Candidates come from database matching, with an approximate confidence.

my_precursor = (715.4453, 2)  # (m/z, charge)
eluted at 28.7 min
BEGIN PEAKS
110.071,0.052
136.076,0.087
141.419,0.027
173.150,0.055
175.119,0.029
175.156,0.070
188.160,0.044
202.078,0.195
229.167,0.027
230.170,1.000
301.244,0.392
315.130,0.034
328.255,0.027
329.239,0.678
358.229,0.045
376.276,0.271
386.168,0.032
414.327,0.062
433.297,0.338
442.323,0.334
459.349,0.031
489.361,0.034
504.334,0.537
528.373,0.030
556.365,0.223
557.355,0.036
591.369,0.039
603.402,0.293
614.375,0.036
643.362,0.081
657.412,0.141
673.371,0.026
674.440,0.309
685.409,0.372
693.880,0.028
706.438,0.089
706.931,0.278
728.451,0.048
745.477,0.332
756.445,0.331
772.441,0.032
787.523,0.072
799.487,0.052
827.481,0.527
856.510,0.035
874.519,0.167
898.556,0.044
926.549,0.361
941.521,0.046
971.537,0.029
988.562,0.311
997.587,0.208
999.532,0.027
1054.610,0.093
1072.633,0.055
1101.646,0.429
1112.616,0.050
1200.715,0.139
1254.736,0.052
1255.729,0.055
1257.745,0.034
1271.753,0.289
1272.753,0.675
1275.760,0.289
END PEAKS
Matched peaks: {"230.17": "cleaved tag", "329.24": "b1", "504.33": "y3", "827.48": "b6", "1101.65": "y9", "301.24": "a1", "685.41": "b4", "926.55": "b7", "433.30": "y2", "442.32": "b2", "745.48": "y6", "756.45": "b5", "988.56": "y8", "674.44": "y5", "603.40": "y4", "706.93": "prec-17(2+)", "376.28": "y1", "556.37": "b3", "997.59": "b8", "874.52": "y7", "657.41": "y5-17", "1054.61": "b9", "706.44": "prec-18(2+)", "414.33": "a2", "799.49": "a6", "728.45": "y6-17", "898.56": "a7", "856.51": "y7-18", "315.13": "int(NEA)", "386.17": "int(NEAA)", "528.37": "a3", "971.54": "y8-17"}
Proposed peptide: [TMT6plex]-VLNEAAVAGK[TMT6plex] (confidence 99%)
Modifications: a TMT 6/10/11-plex tag on the N-terminus and a TMT 6/10/11-plex tag on K10 | Monoisotopic mass: 1428.8706 Da | Explained intensity: 75% | Backbone bonds with an ion: 9 of 9 | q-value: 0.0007 | Observed mass: 1428.876 Da

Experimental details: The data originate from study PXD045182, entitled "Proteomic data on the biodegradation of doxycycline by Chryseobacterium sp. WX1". Organism(s): Chryseobacterium sp. P567. Sample conditions: strain: WX1; material: cells; time: 24 h; medium: doxycycline degradation medium. Enzyme: trypsin. Acquisition details: instrument Orbitrap Exploris 480, fragmentation HCD.